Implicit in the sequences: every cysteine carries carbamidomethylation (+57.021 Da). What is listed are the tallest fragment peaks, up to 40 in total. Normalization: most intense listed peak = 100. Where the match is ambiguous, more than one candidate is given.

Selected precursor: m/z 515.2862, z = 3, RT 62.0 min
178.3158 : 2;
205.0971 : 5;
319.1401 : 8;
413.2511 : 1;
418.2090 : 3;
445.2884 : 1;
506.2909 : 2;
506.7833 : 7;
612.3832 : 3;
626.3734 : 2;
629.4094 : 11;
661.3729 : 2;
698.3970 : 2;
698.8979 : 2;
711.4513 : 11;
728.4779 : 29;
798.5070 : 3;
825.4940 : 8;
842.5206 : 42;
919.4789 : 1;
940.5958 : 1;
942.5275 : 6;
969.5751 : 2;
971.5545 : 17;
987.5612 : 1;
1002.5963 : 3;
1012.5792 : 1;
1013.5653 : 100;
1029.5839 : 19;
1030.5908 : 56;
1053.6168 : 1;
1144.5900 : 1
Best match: VRQAPGKGLEWVGF (strong)
Elemental formula: C72H110N20O18
Precursor mass error: +3.9 ppm
Share of listed intensity explained: 4%
Protein: Immunoglobulin heavy variable 3-49 (IGHV3-49, A0A0A0MS15)
Protein positions: 56-69
Neutral mass: 1542.837 Da
Residues whose order the peaks leave open: V1-Q3, A4-G6, K7-E10, W11-V12
Labelled peaks:
| m/z | ion |
|---|---|
| 205.0971 | y2-H2O |
| 626.3734 | c6 |
| 661.3729 | b12(2+) |
| 698.3970 | c13(2+) |
| 698.8979 | c13(2+) iso1 |
| 919.4789 | z8 |
| 1053.6168 | c10 |
| 1144.5900 | z11 |

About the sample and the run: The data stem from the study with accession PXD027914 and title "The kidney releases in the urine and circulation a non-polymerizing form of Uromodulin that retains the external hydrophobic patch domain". The sample comes from Homo sapiens. Sample details: method: Orbitrap Fusion Lumos, chymotrypsin digest, EThcD. Digested with chymotrypsin. MS2 fragmentation method: EThcD.